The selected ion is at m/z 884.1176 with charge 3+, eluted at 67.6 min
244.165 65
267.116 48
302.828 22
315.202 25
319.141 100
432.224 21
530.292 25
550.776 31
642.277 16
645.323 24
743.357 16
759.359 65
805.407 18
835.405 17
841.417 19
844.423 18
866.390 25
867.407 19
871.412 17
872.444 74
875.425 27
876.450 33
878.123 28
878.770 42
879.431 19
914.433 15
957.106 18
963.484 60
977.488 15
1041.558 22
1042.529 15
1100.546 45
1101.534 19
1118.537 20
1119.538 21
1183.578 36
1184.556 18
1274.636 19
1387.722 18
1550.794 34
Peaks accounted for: 550.776 y11++, 645.323 y6-H2O, 805.407 y8, 844.423 b13++, 876.450 y9, 878.123 prec-H2O+++, 879.431 b14-NH3++, 963.484 y10, 1100.546 y11, 1274.636 b10, 1387.722 b11, 1550.794 b12
Peptide candidates: {"AEYLLREWVNLYHSAAAGRDSTK": "high, 90%"}
Chemical formula: C118H180N34O36
Monoisotopic mass: 2649.3299 Da
Precursor error: +0.4 ppm
Cleavages seen: 6 of 22
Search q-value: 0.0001
Protein: CCR4-NOT transcription complex subunit 1 (Cnot1, Q6ZQ08)
Organism: Mus musculus
Observed mass: 2649.331 Da
Residues whose order the peaks leave open: A1-N10, A16-K23

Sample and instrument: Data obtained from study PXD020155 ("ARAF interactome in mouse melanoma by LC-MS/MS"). Source species: Mus musculus. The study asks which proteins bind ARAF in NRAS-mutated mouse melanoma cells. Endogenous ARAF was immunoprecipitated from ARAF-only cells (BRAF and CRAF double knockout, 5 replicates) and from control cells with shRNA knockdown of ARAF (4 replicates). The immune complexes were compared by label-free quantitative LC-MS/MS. Enzyme: trypsin. The measurements used Q Exactive HF-X as the mass spectrometer and HCD for fragmentation.